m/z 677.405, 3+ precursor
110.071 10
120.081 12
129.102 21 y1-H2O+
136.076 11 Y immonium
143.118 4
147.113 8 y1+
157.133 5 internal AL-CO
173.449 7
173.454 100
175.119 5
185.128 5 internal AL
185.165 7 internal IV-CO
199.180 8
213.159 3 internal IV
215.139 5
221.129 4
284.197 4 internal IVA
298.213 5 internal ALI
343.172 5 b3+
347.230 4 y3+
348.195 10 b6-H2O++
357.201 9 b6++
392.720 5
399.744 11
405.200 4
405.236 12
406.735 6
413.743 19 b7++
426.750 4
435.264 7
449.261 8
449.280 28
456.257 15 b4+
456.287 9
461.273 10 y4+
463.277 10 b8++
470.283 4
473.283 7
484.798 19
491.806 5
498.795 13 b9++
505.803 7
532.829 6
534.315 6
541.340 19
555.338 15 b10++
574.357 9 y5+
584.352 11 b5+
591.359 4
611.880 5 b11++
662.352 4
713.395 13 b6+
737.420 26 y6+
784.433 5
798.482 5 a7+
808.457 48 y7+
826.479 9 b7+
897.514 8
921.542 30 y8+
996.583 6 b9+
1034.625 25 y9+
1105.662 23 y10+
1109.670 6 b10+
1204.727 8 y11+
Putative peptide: RGEIKEIVALIAYLNSLK (99%)
Modifications: none; Chemical formula: C93H160N24O26; Matched intensity: 54%; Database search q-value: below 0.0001; Protein match: Cbb3-type cytochrome c oxidase subunit CcoO (ccoO, A0AA86AN52); Location: 204-221; Observed mass: 2029.193 Da; Order not shown by the fragments: R1-E3, S16-L17

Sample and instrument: Organisms in this study: Sulfurospirillum multivorans and Sulfurospirillum cavolei NBRC 109482. Experimental condition: material: cells; extract: crude extract, short SDS gel cleanup. Proteolysis: trypsin. Fragmentation was carried out by HCD, with Orbitrap Fusion as the instrument.